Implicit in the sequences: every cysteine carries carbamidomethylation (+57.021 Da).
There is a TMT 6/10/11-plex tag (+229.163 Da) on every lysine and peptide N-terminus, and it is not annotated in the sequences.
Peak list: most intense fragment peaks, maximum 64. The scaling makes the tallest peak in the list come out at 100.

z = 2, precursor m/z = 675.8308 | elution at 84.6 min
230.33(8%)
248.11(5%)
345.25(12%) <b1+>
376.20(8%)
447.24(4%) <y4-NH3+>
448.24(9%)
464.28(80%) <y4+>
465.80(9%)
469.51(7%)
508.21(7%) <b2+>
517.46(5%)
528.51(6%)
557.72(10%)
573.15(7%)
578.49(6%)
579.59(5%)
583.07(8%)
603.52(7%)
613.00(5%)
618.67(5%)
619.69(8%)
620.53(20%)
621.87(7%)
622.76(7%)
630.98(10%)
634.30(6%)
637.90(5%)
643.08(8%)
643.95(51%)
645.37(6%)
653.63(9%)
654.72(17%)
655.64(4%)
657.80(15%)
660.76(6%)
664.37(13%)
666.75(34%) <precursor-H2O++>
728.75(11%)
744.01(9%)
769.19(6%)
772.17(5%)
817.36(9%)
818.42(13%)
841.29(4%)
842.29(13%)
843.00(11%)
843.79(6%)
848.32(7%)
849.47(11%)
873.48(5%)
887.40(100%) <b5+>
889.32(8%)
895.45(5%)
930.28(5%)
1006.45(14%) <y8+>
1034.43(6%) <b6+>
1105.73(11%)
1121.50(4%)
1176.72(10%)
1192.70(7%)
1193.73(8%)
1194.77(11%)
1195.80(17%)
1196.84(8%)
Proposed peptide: N[Deamidated]YYTDFAAR
Confidence in the match: almost certain
Mods: deamidation on N1; Mass error: +1.2 ppm; Intensity explained: 34%; Backbone bonds with an ion: 4 of 8; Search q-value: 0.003; Observed mass: 1349.647 Da; Order taken from the database: Y3-D5, A7-R9

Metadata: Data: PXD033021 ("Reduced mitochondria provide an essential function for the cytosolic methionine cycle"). The sample material stems from Paratrimastix pyriformis. Recorded for this sample: material: cells; tmt channels: differential centrifugation subcellular fractions (LOPIT). The digest was prepared with trypsin. Measured on Orbitrap Fusion (CID). Expect fragment mass errors of up to 0.5 m/z.